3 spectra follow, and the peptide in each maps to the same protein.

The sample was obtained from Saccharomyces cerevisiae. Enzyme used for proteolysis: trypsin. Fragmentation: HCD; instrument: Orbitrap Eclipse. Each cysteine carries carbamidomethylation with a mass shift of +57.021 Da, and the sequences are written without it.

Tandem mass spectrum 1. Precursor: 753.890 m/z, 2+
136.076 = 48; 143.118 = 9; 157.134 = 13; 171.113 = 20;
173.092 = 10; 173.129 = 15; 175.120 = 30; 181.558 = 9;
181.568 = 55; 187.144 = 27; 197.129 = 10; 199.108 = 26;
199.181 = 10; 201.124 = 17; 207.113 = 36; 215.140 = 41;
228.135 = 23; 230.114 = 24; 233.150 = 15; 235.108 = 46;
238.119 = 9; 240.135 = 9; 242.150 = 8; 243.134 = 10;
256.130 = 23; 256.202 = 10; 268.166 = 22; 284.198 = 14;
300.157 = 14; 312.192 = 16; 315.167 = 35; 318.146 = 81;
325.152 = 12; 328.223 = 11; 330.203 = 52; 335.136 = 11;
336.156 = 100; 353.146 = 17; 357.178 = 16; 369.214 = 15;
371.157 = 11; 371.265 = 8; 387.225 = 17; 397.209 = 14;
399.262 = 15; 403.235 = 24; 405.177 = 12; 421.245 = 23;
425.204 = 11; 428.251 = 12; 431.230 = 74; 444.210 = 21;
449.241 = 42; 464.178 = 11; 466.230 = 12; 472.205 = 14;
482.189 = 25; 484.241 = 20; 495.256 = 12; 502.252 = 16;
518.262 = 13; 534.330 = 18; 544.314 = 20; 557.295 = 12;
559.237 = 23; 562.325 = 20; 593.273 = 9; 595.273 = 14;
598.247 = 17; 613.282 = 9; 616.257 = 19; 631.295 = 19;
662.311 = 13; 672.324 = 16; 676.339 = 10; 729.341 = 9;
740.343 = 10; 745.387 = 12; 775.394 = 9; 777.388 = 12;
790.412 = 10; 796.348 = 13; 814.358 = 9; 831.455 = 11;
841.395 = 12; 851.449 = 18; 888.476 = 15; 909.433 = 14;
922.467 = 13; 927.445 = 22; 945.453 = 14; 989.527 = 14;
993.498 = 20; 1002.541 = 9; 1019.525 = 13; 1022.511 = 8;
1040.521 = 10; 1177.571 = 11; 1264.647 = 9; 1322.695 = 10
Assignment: YATLISGK[Acetyl]EDGPTI
Conf.: 99%
Close rivals: none
Assigned peaks:
136.076 → immonium Y
143.118 → immonium K(ac)
171.113 → int(PT-CO)
173.092 → int(AT)
173.129 → int(IS-CO)
199.108 → int(PT)
201.124 → int(IS)
207.113 → a2
215.140 → y2-H2O
228.135 → int(GK[Acetyl])
233.150 → y2
235.108 → b2
238.119 → int(GPT-H2O)
256.130 → int(GPT)
300.157 → int(K[Acetyl]E)
312.192 → y3-H2O
315.167 → int(SGK[Acetyl])
318.146 → b3-H2O
328.223 → int(TLI)
330.203 → y3
336.156 → b3
357.178 → int(GK[Acetyl]E)
369.214 → y4-H2O
371.157 → int(DGPT)
387.225 → y4
399.262 → int(ATLI)
421.245 → a4
428.251 → int(ISGK[Acetyl])
431.230 → b4-H2O
444.210 → int(SGK[Acetyl]E)
449.241 → b4
472.205 → int(GK[Acetyl]ED)
484.241 → y5-H2O
502.252 → y5
534.330 → a5
544.314 → b5-H2O
562.325 → b5
613.282 → y6-H2O
631.295 → y6
841.395 → y8-NH3
927.445 → y9-H2O
945.453 → y9
1040.521 → y10-H2O
1177.571 → b11

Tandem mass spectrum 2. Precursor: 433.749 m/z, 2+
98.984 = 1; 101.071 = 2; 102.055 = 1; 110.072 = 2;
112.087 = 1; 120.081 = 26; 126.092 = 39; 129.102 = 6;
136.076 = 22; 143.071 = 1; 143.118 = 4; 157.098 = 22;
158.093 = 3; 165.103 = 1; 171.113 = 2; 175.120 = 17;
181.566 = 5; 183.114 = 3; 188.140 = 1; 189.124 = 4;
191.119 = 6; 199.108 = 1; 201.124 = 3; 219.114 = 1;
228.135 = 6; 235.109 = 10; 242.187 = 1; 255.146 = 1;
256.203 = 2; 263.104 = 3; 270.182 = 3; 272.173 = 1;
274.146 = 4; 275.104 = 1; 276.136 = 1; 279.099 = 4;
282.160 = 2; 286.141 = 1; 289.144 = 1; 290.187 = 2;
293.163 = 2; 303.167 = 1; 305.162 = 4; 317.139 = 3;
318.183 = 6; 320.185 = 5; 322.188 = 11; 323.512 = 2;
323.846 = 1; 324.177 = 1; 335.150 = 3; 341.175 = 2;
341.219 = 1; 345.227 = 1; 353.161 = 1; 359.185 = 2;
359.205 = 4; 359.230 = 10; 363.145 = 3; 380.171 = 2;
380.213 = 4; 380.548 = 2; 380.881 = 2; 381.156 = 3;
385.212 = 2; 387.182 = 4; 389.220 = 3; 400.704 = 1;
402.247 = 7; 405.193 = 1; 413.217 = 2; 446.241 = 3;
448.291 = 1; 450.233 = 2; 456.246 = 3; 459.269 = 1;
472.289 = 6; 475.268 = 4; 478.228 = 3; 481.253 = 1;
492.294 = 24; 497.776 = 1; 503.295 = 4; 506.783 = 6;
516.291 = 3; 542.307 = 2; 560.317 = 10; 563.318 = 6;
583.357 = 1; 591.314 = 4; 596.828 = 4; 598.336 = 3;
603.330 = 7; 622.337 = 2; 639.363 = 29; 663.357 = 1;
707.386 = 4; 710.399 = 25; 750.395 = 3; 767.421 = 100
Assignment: VGAFK[Acetyl]FR
Conf.: 99%
Close rivals: none
Assigned peaks:
112.087 → immonium R-NH3
120.081 → immonium F
126.092 → immonium K(ac)-NH3
129.102 → a2
143.118 → immonium K(ac)
157.098 → b2
158.093 → y1-NH3
175.120 → y1
191.119 → int(AF-CO)
219.114 → int(AF)
228.135 → b3
276.136 → int(GAF)
290.187 → int(FK[Acetyl]-CO)
305.162 → y2-NH3
318.183 → int(FK[Acetyl])
320.185 → y4^2
322.188 → y2
389.220 → int(AFK[Acetyl])
446.241 → int(GAFK[Acetyl])
475.268 → y3-NH3
492.294 → y3
622.337 → y4-NH3
639.363 → y4
710.399 → y5
750.395 → y6-NH3
767.421 → y6

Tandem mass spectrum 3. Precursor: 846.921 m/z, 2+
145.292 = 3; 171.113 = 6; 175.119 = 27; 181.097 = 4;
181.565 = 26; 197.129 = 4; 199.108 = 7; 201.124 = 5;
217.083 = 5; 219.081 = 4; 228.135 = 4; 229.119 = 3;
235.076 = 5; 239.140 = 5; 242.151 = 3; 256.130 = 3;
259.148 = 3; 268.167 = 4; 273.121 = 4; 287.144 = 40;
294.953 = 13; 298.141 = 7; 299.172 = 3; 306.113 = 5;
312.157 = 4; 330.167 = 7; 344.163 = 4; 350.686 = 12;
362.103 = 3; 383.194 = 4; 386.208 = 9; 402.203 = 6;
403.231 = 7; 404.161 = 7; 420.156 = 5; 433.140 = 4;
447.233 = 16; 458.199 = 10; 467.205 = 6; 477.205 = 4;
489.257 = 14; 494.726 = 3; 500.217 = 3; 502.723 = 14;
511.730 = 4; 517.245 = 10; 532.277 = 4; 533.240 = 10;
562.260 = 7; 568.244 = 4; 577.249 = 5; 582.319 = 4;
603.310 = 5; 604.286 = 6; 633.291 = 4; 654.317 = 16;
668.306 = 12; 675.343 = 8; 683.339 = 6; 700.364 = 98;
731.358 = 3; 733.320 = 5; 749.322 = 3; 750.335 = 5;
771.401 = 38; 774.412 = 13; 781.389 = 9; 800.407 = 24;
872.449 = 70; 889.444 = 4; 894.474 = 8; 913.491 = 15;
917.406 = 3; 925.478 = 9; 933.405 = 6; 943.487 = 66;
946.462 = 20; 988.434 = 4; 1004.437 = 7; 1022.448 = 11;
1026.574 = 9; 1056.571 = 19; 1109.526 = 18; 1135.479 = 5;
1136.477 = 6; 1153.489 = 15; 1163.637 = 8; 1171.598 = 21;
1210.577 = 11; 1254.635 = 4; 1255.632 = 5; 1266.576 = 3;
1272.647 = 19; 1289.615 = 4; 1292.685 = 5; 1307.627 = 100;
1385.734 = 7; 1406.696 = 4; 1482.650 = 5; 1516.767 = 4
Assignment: [Acetyl]-MIVPTYGDVLDASNR
Conf.: 99%
Close rivals: none
Assigned peaks:
175.119 → y1
259.148 → a2
273.121 → int(ASN)
287.144 → b2
386.208 → b3
447.233 → y4
562.260 → y5
633.291 → int(PTYGDV)
654.317 → y12^2
675.343 → y6
774.412 → y7
889.444 → y8
946.462 → y9
1109.526 → y10
1210.577 → y11
1289.615 → y12-H2O
1307.627 → y12
1406.696 → y13

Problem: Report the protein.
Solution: L-threo-3-hydroxyaspartate ammonia-lyase (SRY1, P36007).

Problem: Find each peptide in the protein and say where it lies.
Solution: MIVPTYGDVLDASNR (1-15), VGAFKFR (49-55), YATLISGKEDGPTI (313-326).

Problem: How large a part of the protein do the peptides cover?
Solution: Of 326 residues, they cover 36 (11%).